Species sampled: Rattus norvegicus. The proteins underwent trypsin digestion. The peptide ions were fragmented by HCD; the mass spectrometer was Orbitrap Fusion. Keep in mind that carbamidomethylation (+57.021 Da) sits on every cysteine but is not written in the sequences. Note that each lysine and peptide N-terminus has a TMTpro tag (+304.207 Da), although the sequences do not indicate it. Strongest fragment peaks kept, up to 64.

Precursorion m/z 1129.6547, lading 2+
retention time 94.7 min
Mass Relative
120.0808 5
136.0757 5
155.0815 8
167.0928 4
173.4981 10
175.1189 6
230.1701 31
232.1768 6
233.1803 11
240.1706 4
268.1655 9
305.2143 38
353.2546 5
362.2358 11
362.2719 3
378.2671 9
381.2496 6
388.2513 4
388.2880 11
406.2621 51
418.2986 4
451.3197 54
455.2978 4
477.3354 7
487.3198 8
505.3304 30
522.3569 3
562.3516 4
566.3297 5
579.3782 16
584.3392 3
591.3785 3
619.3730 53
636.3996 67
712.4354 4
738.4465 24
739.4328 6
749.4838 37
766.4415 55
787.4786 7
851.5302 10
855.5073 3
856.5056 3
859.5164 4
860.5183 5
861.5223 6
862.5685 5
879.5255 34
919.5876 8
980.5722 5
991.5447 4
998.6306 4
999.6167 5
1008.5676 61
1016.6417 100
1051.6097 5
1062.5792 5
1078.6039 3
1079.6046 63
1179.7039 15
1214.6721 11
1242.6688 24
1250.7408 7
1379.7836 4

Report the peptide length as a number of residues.
15 residues long.

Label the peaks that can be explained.
- y1 +K, 451.32
- y2 +Q, 579.38
- y3 +G, 636.40
- y4 +L, 749.48
- y5 +I, 862.57
- y6 +G, 919.59
- y7 +P, 1016.64
- y8 +Y, 1179.70
- y9 +A, 1250.74
- y10 +E, 1379.78
- b1 +T, 406.26
- b2 +V, 505.33
- b3 +N, 619.37
- b4 +F, 766.44
- b5 +L, 879.53
- b6 +E, 1008.57
- b7 +A, 1079.60
- b8 +Y, 1242.67
- y2-NH3, 562.35
- y7-NH3, 999.62
- b2-H2O, 487.32
- b5-H2O, 861.52
- b6-NH3, 991.54
- b7-NH3, 1062.58
- a1, 378.27
- a2, 477.34
- a3, 591.38
- a4, 738.45
- a5, 851.53
- a6, 980.57
- a7, 1051.61
- a8, 1214.67
- internal PG, 155.08
- internal PGI, 268.17
- internal PGIL, 381.25
- internal PGILGQ, 566.33
- F immonium, 120.08
- Y immonium, 136.08
- tag ion, 305.21

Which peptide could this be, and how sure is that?
1) TVNFLEAYPGILGQK [0.99]